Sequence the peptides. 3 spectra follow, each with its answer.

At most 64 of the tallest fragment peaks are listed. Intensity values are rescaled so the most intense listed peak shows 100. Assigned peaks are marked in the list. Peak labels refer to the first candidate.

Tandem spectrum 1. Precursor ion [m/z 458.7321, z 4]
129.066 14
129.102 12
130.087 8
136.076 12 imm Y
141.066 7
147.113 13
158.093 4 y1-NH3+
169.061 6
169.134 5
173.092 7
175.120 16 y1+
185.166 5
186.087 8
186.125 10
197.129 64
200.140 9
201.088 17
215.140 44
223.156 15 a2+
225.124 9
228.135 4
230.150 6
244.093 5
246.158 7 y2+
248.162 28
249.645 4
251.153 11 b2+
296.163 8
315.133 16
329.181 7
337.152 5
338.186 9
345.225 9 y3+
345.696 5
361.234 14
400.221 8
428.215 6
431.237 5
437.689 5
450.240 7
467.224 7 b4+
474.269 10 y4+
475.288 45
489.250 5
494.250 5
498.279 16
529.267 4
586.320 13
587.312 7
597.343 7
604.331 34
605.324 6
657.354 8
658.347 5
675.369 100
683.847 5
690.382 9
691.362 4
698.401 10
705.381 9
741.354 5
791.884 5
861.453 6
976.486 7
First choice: HITDEADRKYEEVAR
How sure: fairly confident

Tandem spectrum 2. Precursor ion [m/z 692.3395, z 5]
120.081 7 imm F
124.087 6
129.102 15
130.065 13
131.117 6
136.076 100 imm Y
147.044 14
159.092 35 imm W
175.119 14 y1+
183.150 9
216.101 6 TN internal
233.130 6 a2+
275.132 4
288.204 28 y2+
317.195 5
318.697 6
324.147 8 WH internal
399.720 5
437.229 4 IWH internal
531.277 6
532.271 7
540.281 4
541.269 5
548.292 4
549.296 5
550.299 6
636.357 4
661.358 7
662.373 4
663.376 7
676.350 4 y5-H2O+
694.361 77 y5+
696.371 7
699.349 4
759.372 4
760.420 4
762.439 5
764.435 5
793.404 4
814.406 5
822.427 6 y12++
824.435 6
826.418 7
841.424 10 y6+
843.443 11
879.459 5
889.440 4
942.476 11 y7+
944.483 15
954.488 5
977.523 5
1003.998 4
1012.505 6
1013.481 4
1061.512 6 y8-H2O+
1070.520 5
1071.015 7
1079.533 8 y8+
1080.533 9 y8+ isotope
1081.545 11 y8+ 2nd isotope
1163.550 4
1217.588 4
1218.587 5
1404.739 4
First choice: YPIEHGIITNWDDMEKIWHHTFYNELR
How sure: fairly confident

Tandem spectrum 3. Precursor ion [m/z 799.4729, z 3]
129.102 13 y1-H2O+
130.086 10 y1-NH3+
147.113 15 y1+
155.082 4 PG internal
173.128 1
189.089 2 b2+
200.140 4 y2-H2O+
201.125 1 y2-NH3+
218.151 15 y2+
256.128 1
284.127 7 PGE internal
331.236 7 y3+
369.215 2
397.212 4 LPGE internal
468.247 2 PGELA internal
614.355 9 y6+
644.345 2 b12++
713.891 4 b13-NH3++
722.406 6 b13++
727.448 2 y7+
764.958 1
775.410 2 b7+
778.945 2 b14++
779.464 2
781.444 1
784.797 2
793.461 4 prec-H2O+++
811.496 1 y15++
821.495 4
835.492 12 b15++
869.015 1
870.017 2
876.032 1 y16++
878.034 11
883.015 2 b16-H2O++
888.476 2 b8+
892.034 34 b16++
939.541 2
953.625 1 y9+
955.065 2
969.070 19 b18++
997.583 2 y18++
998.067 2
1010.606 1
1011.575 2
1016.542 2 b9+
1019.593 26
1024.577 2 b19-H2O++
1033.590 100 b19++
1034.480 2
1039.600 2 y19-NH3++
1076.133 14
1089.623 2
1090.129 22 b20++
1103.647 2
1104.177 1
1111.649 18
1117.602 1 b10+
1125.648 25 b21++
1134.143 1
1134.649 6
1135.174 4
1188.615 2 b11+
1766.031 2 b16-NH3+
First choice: STITSREIQTAVRLLLPGELAK
How sure: confident

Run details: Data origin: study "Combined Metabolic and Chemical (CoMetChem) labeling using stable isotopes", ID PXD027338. This one is from Mus musculus. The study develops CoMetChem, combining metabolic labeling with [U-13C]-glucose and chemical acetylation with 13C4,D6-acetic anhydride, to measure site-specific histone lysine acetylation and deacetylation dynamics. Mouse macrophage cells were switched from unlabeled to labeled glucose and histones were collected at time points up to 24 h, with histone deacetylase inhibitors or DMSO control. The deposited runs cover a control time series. Proteins were subjected to digestion with trypsin. For these spectra the fragmentation method was HCD.